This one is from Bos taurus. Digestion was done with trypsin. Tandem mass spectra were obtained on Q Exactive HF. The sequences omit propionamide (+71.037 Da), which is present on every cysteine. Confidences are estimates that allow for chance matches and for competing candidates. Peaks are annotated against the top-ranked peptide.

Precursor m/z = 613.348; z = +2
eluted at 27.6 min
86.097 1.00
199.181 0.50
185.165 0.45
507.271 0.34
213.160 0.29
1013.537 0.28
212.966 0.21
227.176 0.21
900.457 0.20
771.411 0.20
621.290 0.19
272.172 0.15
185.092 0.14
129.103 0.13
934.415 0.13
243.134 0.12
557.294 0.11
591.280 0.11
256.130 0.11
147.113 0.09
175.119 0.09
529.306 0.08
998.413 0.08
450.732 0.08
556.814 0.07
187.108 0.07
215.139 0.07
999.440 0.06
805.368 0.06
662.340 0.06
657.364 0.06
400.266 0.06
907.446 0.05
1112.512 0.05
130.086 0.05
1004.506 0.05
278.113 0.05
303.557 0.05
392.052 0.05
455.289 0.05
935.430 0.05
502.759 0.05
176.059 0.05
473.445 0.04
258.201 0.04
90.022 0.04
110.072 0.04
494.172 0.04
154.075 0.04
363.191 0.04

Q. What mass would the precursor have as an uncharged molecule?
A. 1224.681 Da, obtained as 2 × (m/z − 1.00728).

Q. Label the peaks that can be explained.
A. {"175.119": "y1", "272.172": "y2", "400.266": "y3", "529.306": "y4", "657.364": "y5", "771.411": "y6", "900.457": "y7", "450.732": "y7++", "1013.537": "y8", "507.271": "y8++", "556.814": "y9++", "213.160": "b2", "455.289": "b4", "185.165": "a2", "215.139": "IE-CO internal", "243.134": "IE internal", "86.097": "imm(L/I)"}

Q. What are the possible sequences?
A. LVIENQEKPR
Posterior probability: 0.99

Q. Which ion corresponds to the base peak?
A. The ion at m/z 86.097 is imm(L/I), corresponding to the immonium ion of leucine or isoleucine.

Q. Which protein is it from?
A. LYR motif-containing protein 4 (LYRM4, Q0VCG0), residues 81 to 90.